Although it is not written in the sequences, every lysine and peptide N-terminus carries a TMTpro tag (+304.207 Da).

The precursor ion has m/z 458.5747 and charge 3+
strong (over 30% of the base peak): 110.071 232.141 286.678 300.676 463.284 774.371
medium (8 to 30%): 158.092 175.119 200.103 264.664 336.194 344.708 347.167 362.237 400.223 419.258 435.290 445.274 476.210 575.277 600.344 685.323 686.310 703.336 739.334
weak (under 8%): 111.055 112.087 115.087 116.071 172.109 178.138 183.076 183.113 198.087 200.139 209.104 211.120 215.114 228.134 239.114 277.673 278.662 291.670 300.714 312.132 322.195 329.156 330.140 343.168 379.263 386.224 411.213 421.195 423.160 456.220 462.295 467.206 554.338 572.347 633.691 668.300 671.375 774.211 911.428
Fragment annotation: 175.119 -> y1 +R, 232.141 -> y2 +G, 347.167 -> y3 +D, 476.210 -> y4 +E, 575.277 -> y5 +V, 703.336 -> y6 +Q, 774.371 -> y7 +A, 911.428 -> y8 +H, 456.220 -> y8^2+, 362.237 -> b1 +G, 463.284 -> b2 +T, 600.344 -> b3 +H, 300.676 -> b3^2+, 671.375 -> b4 +A, 336.194 -> b4^2+, 400.223 -> b5^2+ +Q, 158.092 -> y1-NH3, 215.114 -> y2-NH3, 329.156 -> y3-H2O, 330.140 -> y3-NH3, 685.323 -> y6-H2O, 686.310 -> y6-NH3, 343.168 -> y6-H2O^2+, 445.274 -> b2-H2O, 291.670 -> b3-H2O^2+, 435.290 -> a2, 572.347 -> a3, 172.109 -> int(AQ-CO), 200.103 -> int(AQ), 200.139 -> int(QV-CO), 209.104 -> int(HA), 211.120 -> int(TH-CO), 228.134 -> int(QV), 239.114 -> int(TH), 110.071 -> imm H, 112.087 -> imm R-NH3
Putative peptide: GTHAQVEDGR (high, 99%)
Molecular formula: C50[13C]7H93N17[15N]2O20; Calculated monoisotopic mass: 1372.7020 Da; Intensity explained: 79%; Precursor neutral mass: 1372.702 Da; Stretches of unproven order: none

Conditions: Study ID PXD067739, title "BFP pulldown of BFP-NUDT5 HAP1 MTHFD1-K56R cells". Taxon: Homo sapiens. enzyme=trypsin. Precursors were fragmented using HCD; instrument: Orbitrap Fusion Lumos.